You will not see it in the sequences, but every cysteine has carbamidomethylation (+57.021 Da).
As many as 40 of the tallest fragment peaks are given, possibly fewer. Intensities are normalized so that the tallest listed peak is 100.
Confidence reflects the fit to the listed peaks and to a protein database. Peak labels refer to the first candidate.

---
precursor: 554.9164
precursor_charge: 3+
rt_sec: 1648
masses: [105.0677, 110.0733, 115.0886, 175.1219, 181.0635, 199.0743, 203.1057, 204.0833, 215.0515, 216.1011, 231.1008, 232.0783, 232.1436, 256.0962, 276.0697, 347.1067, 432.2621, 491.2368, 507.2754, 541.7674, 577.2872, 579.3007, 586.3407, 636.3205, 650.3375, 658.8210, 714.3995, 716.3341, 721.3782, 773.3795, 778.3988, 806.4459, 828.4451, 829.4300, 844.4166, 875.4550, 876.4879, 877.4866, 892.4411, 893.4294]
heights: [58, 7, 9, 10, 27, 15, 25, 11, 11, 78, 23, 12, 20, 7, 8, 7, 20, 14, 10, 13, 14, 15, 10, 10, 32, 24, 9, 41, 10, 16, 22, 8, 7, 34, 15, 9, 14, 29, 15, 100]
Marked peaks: y1 +R = 175.1219, y4 +GQF = 507.2754, y5 +E = 636.3205, y6 +H = 773.3795, y7 +A = 844.4166, y9++ +TH = 541.7674, y10++ +A = 577.2872, y11++ +Y = 658.8210, y12++ +D = 716.3341, b2 +AC = 232.0783, b3 +D = 347.1067, a2 = 204.0833, imm. H = 110.0733
Leading candidate: ACDYATHAHEGQFR, probability 99%
Chemical formula: C70H99N23O23S; Calculated mass: 1661.7005 Da; Precursor mass error: +16.1 ppm; Share of listed intensity explained: 23%; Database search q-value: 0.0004; Residues the ladder does not order: A1-C2, T6-H7, G11-F13

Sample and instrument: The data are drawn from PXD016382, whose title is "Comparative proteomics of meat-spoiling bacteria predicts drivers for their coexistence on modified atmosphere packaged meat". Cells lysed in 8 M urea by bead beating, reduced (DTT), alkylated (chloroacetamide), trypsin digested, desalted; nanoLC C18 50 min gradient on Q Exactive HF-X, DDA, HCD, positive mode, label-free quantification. Sample conditions: material: bacterial cells; medium: meat simulation medium; time: exponential growth phase. The protease used was trypsin. Fragmentation was carried out by HCD, with Q Exactive HF-X as the instrument.